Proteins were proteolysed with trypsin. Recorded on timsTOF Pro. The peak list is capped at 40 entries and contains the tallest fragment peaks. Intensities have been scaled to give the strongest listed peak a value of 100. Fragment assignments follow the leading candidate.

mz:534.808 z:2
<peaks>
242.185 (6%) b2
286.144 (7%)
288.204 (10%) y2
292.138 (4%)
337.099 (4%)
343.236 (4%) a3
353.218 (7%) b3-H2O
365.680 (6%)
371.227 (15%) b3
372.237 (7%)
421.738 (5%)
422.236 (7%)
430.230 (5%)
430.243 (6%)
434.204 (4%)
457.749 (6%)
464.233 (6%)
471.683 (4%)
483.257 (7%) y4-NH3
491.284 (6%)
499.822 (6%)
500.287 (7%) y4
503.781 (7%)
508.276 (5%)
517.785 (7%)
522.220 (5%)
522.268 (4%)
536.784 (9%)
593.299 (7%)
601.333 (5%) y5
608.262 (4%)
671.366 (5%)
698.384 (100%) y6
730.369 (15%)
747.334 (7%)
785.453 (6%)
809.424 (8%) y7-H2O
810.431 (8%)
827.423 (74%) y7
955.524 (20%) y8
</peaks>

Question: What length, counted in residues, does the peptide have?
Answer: The peptide is 9 residues long.

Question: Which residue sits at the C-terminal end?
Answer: Arginine (R).

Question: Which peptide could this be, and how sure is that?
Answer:
1) LKEPTPDIR (confidence 0.99)

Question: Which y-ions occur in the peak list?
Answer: y2, y4, y5, y6, y7 and y8.